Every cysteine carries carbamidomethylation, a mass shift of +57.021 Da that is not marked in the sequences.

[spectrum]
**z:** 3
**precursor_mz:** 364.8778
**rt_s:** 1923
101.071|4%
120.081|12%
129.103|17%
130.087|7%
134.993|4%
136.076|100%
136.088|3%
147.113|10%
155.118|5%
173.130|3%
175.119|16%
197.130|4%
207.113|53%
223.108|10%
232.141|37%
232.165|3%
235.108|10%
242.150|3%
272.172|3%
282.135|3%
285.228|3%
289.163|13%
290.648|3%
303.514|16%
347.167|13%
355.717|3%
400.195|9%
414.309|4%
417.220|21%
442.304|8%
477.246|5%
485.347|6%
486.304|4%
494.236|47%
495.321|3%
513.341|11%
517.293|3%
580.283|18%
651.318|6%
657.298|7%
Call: KLSIAYQNR
Match probability: 0.99
Formula: C48H81N15O14
Calculated mass: 1091.6087 Da
Error: +2.6 ppm
Explained intensity: 56%
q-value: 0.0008
Observed mass: 1091.612 Da
Order not shown by the fragments: K1-I4
Assignments: 175.119 = y1, 289.163 = y2, 417.220 = y3, 580.283 = y4, 290.648 = y4++, 651.318 = y5, 442.304 = b4, 513.341 = b5, 400.195 = y3-NH3, 282.135 = y4-NH3++, 495.321 = b5-H2O, 414.309 = a4, 485.347 = a5, 207.113 = int(AY-CO), 235.108 = int(AY), 101.071 = imm. Q, 136.076 = imm. Y

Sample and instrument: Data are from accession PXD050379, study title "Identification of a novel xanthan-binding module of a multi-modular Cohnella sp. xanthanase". Species sampled: Cohnella sp. Culture supernatants in LDS buffer, short NuPAGE run, in-gel trypsin digestion; nanoLC C18 110 min gradient on Q Exactive HF-X, positive DDA HCD; MaxQuant LFQ. Sample details: strain: 56 VKM B-36720; genome: JAZDQE000000000; material: culture supernatant (secretome); extract: in-gel tryptic digest. Proteins were cut into peptides with trypsin. The fragments were produced by HCD.